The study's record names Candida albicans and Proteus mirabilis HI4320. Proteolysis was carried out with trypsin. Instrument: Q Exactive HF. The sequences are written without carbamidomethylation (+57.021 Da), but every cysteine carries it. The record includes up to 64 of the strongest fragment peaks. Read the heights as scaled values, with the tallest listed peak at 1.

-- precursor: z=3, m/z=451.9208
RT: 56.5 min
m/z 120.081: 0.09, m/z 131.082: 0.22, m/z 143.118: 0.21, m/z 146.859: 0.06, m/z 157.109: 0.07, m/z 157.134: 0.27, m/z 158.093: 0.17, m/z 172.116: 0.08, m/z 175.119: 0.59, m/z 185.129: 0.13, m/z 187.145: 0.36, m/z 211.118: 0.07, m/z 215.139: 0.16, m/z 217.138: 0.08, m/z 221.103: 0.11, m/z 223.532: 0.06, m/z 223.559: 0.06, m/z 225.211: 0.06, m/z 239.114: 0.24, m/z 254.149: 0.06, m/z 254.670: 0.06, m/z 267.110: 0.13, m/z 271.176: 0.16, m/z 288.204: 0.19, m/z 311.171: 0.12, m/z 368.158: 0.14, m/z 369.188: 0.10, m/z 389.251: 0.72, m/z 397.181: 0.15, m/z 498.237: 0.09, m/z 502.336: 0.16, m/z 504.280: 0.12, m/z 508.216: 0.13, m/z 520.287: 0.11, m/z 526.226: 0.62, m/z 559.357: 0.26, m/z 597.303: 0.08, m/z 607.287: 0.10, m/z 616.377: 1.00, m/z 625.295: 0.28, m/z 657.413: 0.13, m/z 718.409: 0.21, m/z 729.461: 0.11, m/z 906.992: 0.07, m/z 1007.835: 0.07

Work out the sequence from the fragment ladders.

Taking the precursor at m/z 451.9208 with its charge of 3+, we get a neutral mass of 1352.741 Da.

Beginning at water plus a proton (19.018), read the y ions from the C-terminus:
y1 175.119: +156.101 = R
y2 288.204: +113.085 = L/I
y3 389.251: +101.047 = T
y4 502.336: +113.085 = L/I
y5 559.357: +57.021 = G
y6 616.377: +57.020 = G
y7 729.461: +113.084 = L/I
From the last y ion to the whole peptide (MH+): 624.29 = a gap (residues unknown)

We read the b series from the N-terminus, starting from a proton (1.007):
b? 397.181: +396.174 = a gap (residues unknown)
b? 526.226: +129.045 = E
b? 625.295: +99.069 = V

Result: (396.174 Da)EVLGGLTLR, incomplete where a mass is shown. Each L may be isoleucine.

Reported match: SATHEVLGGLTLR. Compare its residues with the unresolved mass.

396.174 Da is SATH, whose residues add up to 396.176.
Peptide mass: 1352.741 Da (calculated).

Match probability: 0.99
Interpreted peaks:
| m/z | ion |
|---|---|
| 616.377 | y6 |
| 389.251 | y3 |
| 526.226 | b5 |
| 175.119 | y1 |
| 187.145 | int. LT-28 |
| 625.295 | b6 |
| 559.357 | y5 |
| 239.114 | int. TH |
| 131.082 | a2 |
| 288.204 | y2 |
| 158.093 | y1-17 |
| 215.139 | int. LT |
| 271.176 | y2-17 |
| 502.336 | y4 |
| 397.181 | b4 |
| 368.158 | int. THE |
| 508.216 | b5-18 |
| 267.110 | int. HE |
| 729.461 | y7 |
| 221.103 | int. TH-18 |
| 607.287 | b6-18 |
| 369.188 | a4 |
| 597.303 | a6 |
| 157.109 | y1-18 |
| 211.118 | int. TH-28 |